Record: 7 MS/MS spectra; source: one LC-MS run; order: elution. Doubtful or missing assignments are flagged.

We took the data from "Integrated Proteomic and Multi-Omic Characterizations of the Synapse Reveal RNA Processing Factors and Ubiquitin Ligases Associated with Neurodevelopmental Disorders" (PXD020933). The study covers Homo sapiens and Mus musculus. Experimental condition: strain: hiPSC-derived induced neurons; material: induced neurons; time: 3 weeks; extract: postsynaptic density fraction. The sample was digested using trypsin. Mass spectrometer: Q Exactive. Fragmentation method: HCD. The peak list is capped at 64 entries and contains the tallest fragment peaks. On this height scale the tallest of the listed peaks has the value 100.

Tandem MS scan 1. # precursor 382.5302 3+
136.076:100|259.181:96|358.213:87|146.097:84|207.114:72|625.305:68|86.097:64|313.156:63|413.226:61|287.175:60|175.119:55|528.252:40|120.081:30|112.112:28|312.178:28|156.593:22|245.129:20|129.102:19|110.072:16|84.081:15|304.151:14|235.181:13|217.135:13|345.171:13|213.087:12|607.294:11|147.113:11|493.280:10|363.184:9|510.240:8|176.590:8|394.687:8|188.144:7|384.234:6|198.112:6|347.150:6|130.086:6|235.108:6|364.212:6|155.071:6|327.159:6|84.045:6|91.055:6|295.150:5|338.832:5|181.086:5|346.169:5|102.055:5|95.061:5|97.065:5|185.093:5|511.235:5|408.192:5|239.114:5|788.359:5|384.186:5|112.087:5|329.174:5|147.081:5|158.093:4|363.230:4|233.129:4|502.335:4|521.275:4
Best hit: (+26.02)-LFAYPDTHR
P(correct): 90%
Peak labels:
136.076:100 <imm Y>|259.181:96 <a2>|358.213:87 <b3>|146.097:84 <unassigned>|207.114:72 <y3 2+>|625.305:68 <y5>|86.097:64 <imm L/I>|313.156:63 <y5 2+>|413.226:61 <y3>|287.175:60 <b2>|175.119:55 <y1>|528.252:40 <y4>|120.081:30 <imm F>|112.112:28 <a1>|312.178:28 <y2>|156.593:22 <y2 2+>|245.129:20 <unassigned>|129.102:19 <unassigned>|110.072:16 <imm H>|84.081:15 <unassigned>|304.151:14 <y5-H2O 2+>|235.181:13 <unassigned>|217.135:13 <unassigned>|345.171:13 <unassigned>|213.087:12 <PD internal>|607.294:11 <y5-H2O>|147.113:11 <unassigned>|493.280:10 <a4>|363.184:9 <unassigned>|510.240:8 <y4-H2O>|176.590:8 <unassigned>|394.687:8 <y6 2+>|188.144:7 <unassigned>|384.234:6 <unassigned>|198.112:6 <y3-H2O 2+>|347.150:6 <unassigned>|130.086:6 <unassigned>|235.108:6 <AY internal>|364.212:6 <unassigned>|155.071:6 <unassigned>|327.159:6 <unassigned>|84.045:6 <unassigned>|91.055:6 <unassigned>|295.150:5 <y2-NH3>|338.832:5 <unassigned>|181.086:5 <unassigned>|346.169:5 <unassigned>|102.055:5 <unassigned>|95.061:5 <unassigned>|97.065:5 <unassigned>|185.093:5 <PD-CO internal>|511.235:5 <unassigned>|408.192:5 <unassigned>|239.114:5 <TH internal>|788.359:5 <unassigned>|384.186:5 <unassigned>|112.087:5 <imm R-NH3>|329.174:5 <unassigned>|147.081:5 <unassigned>|158.093:4 <y1-NH3>|363.230:4 <unassigned>|233.129:4 <unassigned>|502.335:4 <unassigned>|521.275:4 <b4>

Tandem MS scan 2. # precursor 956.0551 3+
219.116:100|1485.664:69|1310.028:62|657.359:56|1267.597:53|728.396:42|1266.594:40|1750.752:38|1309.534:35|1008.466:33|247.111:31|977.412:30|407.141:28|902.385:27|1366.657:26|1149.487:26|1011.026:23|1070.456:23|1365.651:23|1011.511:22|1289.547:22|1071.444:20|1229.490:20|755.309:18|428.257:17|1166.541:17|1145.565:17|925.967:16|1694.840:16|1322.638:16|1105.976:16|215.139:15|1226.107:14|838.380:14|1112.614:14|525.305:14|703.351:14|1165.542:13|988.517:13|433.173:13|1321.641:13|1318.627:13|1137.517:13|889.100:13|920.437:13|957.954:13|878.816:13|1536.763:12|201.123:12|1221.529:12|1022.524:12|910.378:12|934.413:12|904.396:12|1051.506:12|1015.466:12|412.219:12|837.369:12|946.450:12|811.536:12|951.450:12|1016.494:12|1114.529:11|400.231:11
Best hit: M(+15.99)VC(+57.02)C(+57.02)SAWSEDHPVC(+57.02)NLFTC(+57.02)GFDR selected as M+2
P(correct): 99%
Peak labels:
219.116:100 <a2>|1485.664:69 <y12>|1310.028:62 <y21 2+ iso1>|657.359:56 <unassigned>|1267.597:53 <unassigned>|728.396:42 <unassigned>|1266.594:40 <unassigned>|1750.752:38 <unassigned>|1309.534:35 <y21 2+>|1008.466:33 <unassigned>|247.111:31 <b2>|977.412:30 <y16 2+>|407.141:28 <b3>|902.385:27 <y7>|1366.657:26 <unassigned>|1149.487:26 <y19 2+>|1011.026:23 <unassigned>|1070.456:23 <y17 2+>|1365.651:23 <unassigned>|1011.511:22 <unassigned>|1289.547:22 <y10>|1071.444:20 <unassigned>|1229.490:20 <y20 2+>|755.309:18 <y6>|428.257:17 <unassigned>|1166.541:17 <unassigned>|1145.565:17 <unassigned>|925.967:16 <unassigned>|1694.840:16 <unassigned>|1322.638:16 <unassigned>|1105.976:16 <y18 2+>|215.139:15 <unassigned>|1226.107:14 <unassigned>|838.380:14 <unassigned>|1112.614:14 <unassigned>|525.305:14 <unassigned>|703.351:14 <unassigned>|1165.542:13 <unassigned>|988.517:13 <unassigned>|433.173:13 <unassigned>|1321.641:13 <unassigned>|1318.627:13 <unassigned>|1137.517:13 <unassigned>|889.100:13 <unassigned>|920.437:13 <unassigned>|957.954:13 <unassigned>|878.816:13 <unassigned>|1536.763:12 <unassigned>|201.123:12 <unassigned>|1221.529:12 <unassigned>|1022.524:12 <unassigned>|910.378:12 <unassigned>|934.413:12 <unassigned>|904.396:12 <unassigned>|1051.506:12 <unassigned>|1015.466:12 <y8>|412.219:12 <unassigned>|837.369:12 <unassigned>|946.450:12 <unassigned>|811.536:12 <unassigned>|951.450:12 <unassigned>|1016.494:12 <unassigned>|1114.529:11 <unassigned>|400.231:11 <unassigned>

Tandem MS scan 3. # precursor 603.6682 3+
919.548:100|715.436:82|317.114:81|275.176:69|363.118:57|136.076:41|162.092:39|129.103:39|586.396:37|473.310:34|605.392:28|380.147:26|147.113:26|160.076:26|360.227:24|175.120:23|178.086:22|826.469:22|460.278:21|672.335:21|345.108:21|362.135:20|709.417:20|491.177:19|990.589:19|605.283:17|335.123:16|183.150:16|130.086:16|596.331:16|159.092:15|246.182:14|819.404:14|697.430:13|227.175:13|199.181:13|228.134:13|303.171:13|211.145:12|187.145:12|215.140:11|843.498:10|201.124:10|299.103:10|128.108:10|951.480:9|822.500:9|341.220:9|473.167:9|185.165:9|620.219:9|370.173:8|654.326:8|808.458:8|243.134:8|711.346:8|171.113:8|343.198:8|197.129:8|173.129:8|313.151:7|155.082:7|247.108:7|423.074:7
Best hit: (+26.02)-LYGPTNFAPIINHVAR
P(correct): 85%
Peak labels:
919.548:100 <y8>|715.436:82 <unassigned>|317.114:81 <unassigned>|275.176:69 <a2>|363.118:57 <unassigned>|136.076:41 <imm Y>|162.092:39 <unassigned>|129.103:39 <unassigned>|586.396:37 <unassigned>|473.310:34 <unassigned>|605.392:28 <unassigned>|380.147:26 <unassigned>|147.113:26 <unassigned>|160.076:26 <unassigned>|360.227:24 <unassigned>|175.120:23 <y1>|178.086:22 <unassigned>|826.469:22 <unassigned>|460.278:21 <y8 2+>|672.335:21 <b6>|345.108:21 <unassigned>|362.135:20 <unassigned>|709.417:20 <y6>|491.177:19 <unassigned>|990.589:19 <y9>|605.283:17 <unassigned>|335.123:16 <unassigned>|183.150:16 <unassigned>|130.086:16 <unassigned>|596.331:16 <y5>|159.092:15 <unassigned>|246.182:14 <unassigned>|819.404:14 <b7>|697.430:13 <unassigned>|227.175:13 <unassigned>|199.181:13 <unassigned>|228.134:13 <unassigned>|303.171:13 <b2>|211.145:12 <unassigned>|187.145:12 <unassigned>|215.140:11 <unassigned>|843.498:10 <unassigned>|201.124:10 <unassigned>|299.103:10 <unassigned>|128.108:10 <unassigned>|951.480:9 <unassigned>|822.500:9 <y7>|341.220:9 <IIN internal>|473.167:9 <unassigned>|185.165:9 <unassigned>|620.219:9 <unassigned>|370.173:8 <GPTN internal>|654.326:8 <b6-H2O>|808.458:8 <unassigned>|243.134:8 <unassigned>|711.346:8 <unassigned>|171.113:8 <unassigned>|343.198:8 <unassigned>|197.129:8 <unassigned>|173.129:8 <unassigned>|313.151:7 <PTN internal>|155.082:7 <unassigned>|247.108:7 <unassigned>|423.074:7 <unassigned>

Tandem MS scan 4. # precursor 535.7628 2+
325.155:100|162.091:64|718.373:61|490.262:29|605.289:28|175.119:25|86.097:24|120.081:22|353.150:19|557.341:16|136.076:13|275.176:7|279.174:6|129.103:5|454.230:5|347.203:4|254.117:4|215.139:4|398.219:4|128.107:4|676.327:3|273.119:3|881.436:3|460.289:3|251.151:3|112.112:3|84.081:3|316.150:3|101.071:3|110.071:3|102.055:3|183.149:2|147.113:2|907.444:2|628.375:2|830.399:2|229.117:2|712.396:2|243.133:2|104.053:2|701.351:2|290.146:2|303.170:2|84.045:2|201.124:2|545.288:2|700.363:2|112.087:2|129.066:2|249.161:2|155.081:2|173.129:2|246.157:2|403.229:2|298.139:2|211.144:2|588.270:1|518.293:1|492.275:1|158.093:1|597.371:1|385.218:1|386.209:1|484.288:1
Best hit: (+26.02)-YYLDSLDR
P(correct): 70%
Peak labels:
325.155:100 <a2>|162.091:64 <a1>|718.373:61 <y6>|490.262:29 <y4>|605.289:28 <y5>|175.119:25 <y1>|86.097:24 <imm L/I>|120.081:22 <unassigned>|353.150:19 <b2>|557.341:16 <unassigned>|136.076:13 <imm Y>|275.176:7 <unassigned>|279.174:6 <unassigned>|129.103:5 <unassigned>|454.230:5 <unassigned>|347.203:4 <unassigned>|254.117:4 <unassigned>|215.139:4 <unassigned>|398.219:4 <unassigned>|128.107:4 <unassigned>|676.327:3 <unassigned>|273.119:3 <y2-NH3>|881.436:3 <y7>|460.289:3 <unassigned>|251.151:3 <unassigned>|112.112:3 <unassigned>|84.081:3 <unassigned>|316.150:3 <LDS internal>|101.071:3 <unassigned>|110.071:3 <unassigned>|102.055:3 <unassigned>|183.149:2 <unassigned>|147.113:2 <unassigned>|907.444:2 <unassigned>|628.375:2 <unassigned>|830.399:2 <unassigned>|229.117:2 <LD internal>|712.396:2 <unassigned>|243.133:2 <unassigned>|104.053:2 <unassigned>|701.351:2 <y6-NH3>|290.146:2 <y2>|303.170:2 <unassigned>|84.045:2 <unassigned>|201.124:2 <SL internal>|545.288:2 <unassigned>|700.363:2 <y6-H2O>|112.087:2 <imm R-NH3>|129.066:2 <unassigned>|249.161:2 <unassigned>|155.081:2 <unassigned>|173.129:2 <SL-CO internal>|246.157:2 <unassigned>|403.229:2 <y3>|298.139:2 <LDS-H2O internal>|211.144:2 <unassigned>|588.270:1 <unassigned>|518.293:1 <unassigned>|492.275:1 <unassigned>|158.093:1 <y1-NH3>|597.371:1 <unassigned>|385.218:1 <y3-H2O>|386.209:1 <unassigned>|484.288:1 <unassigned>

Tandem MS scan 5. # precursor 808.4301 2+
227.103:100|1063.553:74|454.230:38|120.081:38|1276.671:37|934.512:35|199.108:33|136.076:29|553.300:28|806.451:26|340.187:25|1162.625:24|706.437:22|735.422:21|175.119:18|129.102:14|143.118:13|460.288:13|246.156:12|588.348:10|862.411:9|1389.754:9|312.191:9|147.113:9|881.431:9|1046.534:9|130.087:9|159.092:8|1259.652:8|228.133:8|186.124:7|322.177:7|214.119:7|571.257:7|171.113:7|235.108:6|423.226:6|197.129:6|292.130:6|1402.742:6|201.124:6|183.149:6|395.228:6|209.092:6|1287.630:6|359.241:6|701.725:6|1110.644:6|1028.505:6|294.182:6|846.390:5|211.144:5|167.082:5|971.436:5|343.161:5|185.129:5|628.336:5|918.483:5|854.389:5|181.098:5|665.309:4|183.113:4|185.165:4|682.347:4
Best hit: (+26.02)-EAINVEQAFQTIAR
P(correct): 90%
Peak labels:
227.103:100 <b2>|1063.553:74 <y9>|454.230:38 <b4>|120.081:38 <imm F>|1276.671:37 <y11>|934.512:35 <y8>|199.108:33 <a2>|136.076:29 <unassigned>|553.300:28 <b5>|806.451:26 <y7>|340.187:25 <b3>|1162.625:24 <y10>|706.437:22 <unassigned>|735.422:21 <y6>|175.119:18 <y1>|129.102:14 <unassigned>|143.118:13 <unassigned>|460.288:13 <y4>|246.156:12 <y2>|588.348:10 <y5>|862.411:9 <unassigned>|1389.754:9 <y12>|312.191:9 <a3>|147.113:9 <unassigned>|881.431:9 <b8>|1046.534:9 <y9-NH3>|130.087:9 <unassigned>|159.092:8 <unassigned>|1259.652:8 <unassigned>|228.133:8 <IN internal>|186.124:7 <NV-CO internal>|322.177:7 <b3-H2O>|214.119:7 <NV internal>|571.257:7 <unassigned>|171.113:7 <unassigned>|235.108:6 <unassigned>|423.226:6 <unassigned>|197.129:6 <unassigned>|292.130:6 <unassigned>|1402.742:6 <unassigned>|201.124:6 <unassigned>|183.149:6 <unassigned>|395.228:6 <unassigned>|209.092:6 <b2-H2O>|1287.630:6 <unassigned>|359.241:6 <y3>|701.725:6 <unassigned>|1110.644:6 <unassigned>|1028.505:6 <b9>|294.182:6 <unassigned>|846.390:5 <unassigned>|211.144:5 <unassigned>|167.082:5 <unassigned>|971.436:5 <unassigned>|343.161:5 <NVE internal>|185.129:5 <AI internal>|628.336:5 <unassigned>|918.483:5 <unassigned>|854.389:5 <unassigned>|181.098:5 <unassigned>|665.309:4 <b6-NH3>|183.113:4 <unassigned>|185.165:4 <unassigned>|682.347:4 <b6>

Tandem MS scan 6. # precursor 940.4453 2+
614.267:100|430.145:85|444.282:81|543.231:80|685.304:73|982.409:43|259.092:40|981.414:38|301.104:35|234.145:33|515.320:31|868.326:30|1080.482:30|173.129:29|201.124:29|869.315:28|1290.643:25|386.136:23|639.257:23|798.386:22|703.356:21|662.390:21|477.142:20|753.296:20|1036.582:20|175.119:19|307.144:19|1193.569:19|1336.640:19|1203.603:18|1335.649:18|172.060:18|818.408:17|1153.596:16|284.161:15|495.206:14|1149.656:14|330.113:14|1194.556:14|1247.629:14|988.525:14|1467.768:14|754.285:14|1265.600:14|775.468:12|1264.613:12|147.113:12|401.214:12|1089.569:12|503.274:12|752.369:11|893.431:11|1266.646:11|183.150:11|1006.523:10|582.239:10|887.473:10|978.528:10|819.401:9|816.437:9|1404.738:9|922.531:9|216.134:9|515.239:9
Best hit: C(+39.99)FDVKDVQMLQDAISK
P(correct): 20%
Lower-ranked matches: NPRESTGNMVTGQTVC(+57.02)K selected as M+1 (confidence 10%)
Peak labels for the first candidate:
614.267:100 <unassigned>|430.145:85 <unassigned>|444.282:81 <unassigned>|543.231:80 <unassigned>|685.304:73 <unassigned>|982.409:43 <unassigned>|259.092:40 <unassigned>|981.414:38 <unassigned>|301.104:35 <unassigned>|234.145:33 <y2>|515.320:31 <unassigned>|868.326:30 <unassigned>|1080.482:30 <unassigned>|173.129:29 <unassigned>|201.124:29 <unassigned>|869.315:28 <unassigned>|1290.643:25 <unassigned>|386.136:23 <unassigned>|639.257:23 <unassigned>|798.386:22 <unassigned>|703.356:21 <unassigned>|662.390:21 <unassigned>|477.142:20 <unassigned>|753.296:20 <unassigned>|1036.582:20 <unassigned>|175.119:19 <unassigned>|307.144:19 <unassigned>|1193.569:19 <unassigned>|1336.640:19 <unassigned>|1203.603:18 <unassigned>|1335.649:18 <unassigned>|172.060:18 <unassigned>|818.408:17 <unassigned>|1153.596:16 <unassigned>|284.161:15 <unassigned>|495.206:14 <unassigned>|1149.656:14 <unassigned>|330.113:14 <unassigned>|1194.556:14 <unassigned>|1247.629:14 <y11>|988.525:14 <unassigned>|1467.768:14 <unassigned>|754.285:14 <unassigned>|1265.600:14 <unassigned>|775.468:12 <unassigned>|1264.613:12 <unassigned>|147.113:12 <y1>|401.214:12 <unassigned>|1089.569:12 <unassigned>|503.274:12 <unassigned>|752.369:11 <unassigned>|893.431:11 <unassigned>|1266.646:11 <unassigned>|183.150:11 <unassigned>|1006.523:10 <unassigned>|582.239:10 <unassigned>|887.473:10 <y8-H2O>|978.528:10 <unassigned>|819.401:9 <unassigned>|816.437:9 <unassigned>|1404.738:9 <unassigned>|922.531:9 <unassigned>|216.134:9 <y2-H2O>|515.239:9 <unassigned>

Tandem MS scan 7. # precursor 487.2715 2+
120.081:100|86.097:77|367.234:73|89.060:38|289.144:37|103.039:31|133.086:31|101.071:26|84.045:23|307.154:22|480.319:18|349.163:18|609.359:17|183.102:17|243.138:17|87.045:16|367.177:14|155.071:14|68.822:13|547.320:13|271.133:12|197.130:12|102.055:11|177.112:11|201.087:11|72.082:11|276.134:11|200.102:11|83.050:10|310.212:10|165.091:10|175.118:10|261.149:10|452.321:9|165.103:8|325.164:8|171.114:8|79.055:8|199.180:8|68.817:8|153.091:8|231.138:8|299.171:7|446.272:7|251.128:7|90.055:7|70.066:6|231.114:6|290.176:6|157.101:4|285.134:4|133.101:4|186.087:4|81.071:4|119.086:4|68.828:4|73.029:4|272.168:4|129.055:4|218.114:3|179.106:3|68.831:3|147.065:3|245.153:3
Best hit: (+26.02)-LGLGLEFQA
P(correct): 90%
Peak labels:
120.081:100 <imm F>|86.097:77 <imm L/I>|367.234:73 <b4>|89.060:38 <unassigned>|289.144:37 <unassigned>|103.039:31 <unassigned>|133.086:31 <unassigned>|101.071:26 <imm Q>|84.045:23 <imm E-H2O>|307.154:22 <unassigned>|480.319:18 <b5>|349.163:18 <unassigned>|609.359:17 <b6>|183.102:17 <unassigned>|243.138:17 <unassigned>|87.045:16 <unassigned>|367.177:14 <unassigned>|155.071:14 <unassigned>|68.822:13 <unassigned>|547.320:13 <unassigned>|271.133:12 <unassigned>|197.130:12 <b2>|102.055:11 <imm E>|177.112:11 <unassigned>|201.087:11 <y2-NH3>|72.082:11 <unassigned>|276.134:11 <unassigned>|200.102:11 <y2-H2O>|83.050:10 <unassigned>|310.212:10 <b3>|165.091:10 <unassigned>|175.118:10 <unassigned>|261.149:10 <unassigned>|452.321:9 <a5>|165.103:8 <unassigned>|325.164:8 <unassigned>|171.114:8 <unassigned>|79.055:8 <unassigned>|199.180:8 <unassigned>|68.817:8 <unassigned>|153.091:8 <unassigned>|231.138:8 <unassigned>|299.171:7 <unassigned>|446.272:7 <unassigned>|251.128:7 <unassigned>|90.055:7 <y1>|70.066:6 <unassigned>|231.114:6 <unassigned>|290.176:6 <unassigned>|157.101:4 <unassigned>|285.134:4 <unassigned>|133.101:4 <unassigned>|186.087:4 <unassigned>|81.071:4 <unassigned>|119.086:4 <unassigned>|68.828:4 <unassigned>|73.029:4 <unassigned>|272.168:4 <unassigned>|129.055:4 <unassigned>|218.114:3 <y2>|179.106:3 <unassigned>|68.831:3 <unassigned>|147.065:3 <unassigned>|245.153:3 <unassigned>